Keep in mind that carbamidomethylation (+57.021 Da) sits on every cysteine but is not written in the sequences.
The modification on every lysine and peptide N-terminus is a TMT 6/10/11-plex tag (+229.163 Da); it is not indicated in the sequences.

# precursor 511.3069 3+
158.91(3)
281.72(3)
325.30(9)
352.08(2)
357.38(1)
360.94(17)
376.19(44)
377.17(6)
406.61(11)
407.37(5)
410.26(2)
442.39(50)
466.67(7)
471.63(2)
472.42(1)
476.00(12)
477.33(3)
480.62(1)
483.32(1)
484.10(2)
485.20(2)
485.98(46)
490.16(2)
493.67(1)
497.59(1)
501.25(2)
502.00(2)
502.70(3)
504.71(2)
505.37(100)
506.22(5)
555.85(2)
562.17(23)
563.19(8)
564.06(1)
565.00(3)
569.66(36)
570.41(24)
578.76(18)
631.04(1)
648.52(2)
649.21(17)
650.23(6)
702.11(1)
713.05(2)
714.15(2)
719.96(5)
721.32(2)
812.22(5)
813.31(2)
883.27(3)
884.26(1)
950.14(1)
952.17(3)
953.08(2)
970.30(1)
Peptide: ILPCVASWK
Probability: 0.99
Other contenders: nothing close
Bonds covered: 5 of 8
Source protein: NAD(+) hydrolase SARM1 (Sarm1, Q6PDS3)
Protein's organism: Mus musculus
Precursor neutral mass: 1530.899 Da
Residues the ladder does not order: I1-C4
Peaks accounted for:
158.91(3) [imm W]
281.72(3) [y2²⁺]
325.30(9) [y3²⁺]
352.08(2) [unassigned]
357.38(1) [unassigned]
360.94(17) [y4²⁺]
376.19(44) [y1]
377.17(6) [y1 isotope]
406.61(11) [b5²⁺]
407.37(5) [unassigned]
410.26(2) [y5²⁺]
442.39(50) [b6²⁺]
466.67(7) [unassigned]
471.63(2) [unassigned]
472.42(1) [unassigned]
476.00(12) [unassigned]
477.33(3) [unassigned]
480.62(1) [unassigned]
483.32(1) [unassigned]
484.10(2) [unassigned]
485.20(2) [unassigned]
485.98(46) [b7²⁺]
490.16(2) [unassigned]
493.67(1) [unassigned]
497.59(1) [unassigned]
501.25(2) [unassigned]
502.00(2) [unassigned]
502.70(3) [unassigned]
504.71(2) [unassigned]
505.37(100) [prec-H2O³⁺]
506.22(5) [unassigned]
555.85(2) [unassigned]
562.17(23) [y2]
563.19(8) [y2 isotope]
564.06(1) [unassigned]
565.00(3) [unassigned]
569.66(36) [b8-H2O²⁺]
570.41(24) [unassigned]
578.76(18) [b8²⁺]
631.04(1) [unassigned]
648.52(2) [unassigned]
649.21(17) [y3]
650.23(6) [y3 isotope]
702.11(1) [unassigned]
713.05(2) [b4]
714.15(2) [unassigned]
719.96(5) [unassigned]
721.32(2) [unassigned]
812.22(5) [b5]
813.31(2) [b5 isotope]
883.27(3) [b6]
884.26(1) [b6 isotope]
950.14(1) [unassigned]
952.17(3) [unassigned]
953.08(2) [unassigned]
970.30(1) [unassigned]

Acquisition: The sample analysed here came from Mus musculus. Digestion was done with trypsin. The peptide ions were fragmented by CID. Fragments were measured at unit resolution, so match them within 0.5 m/z.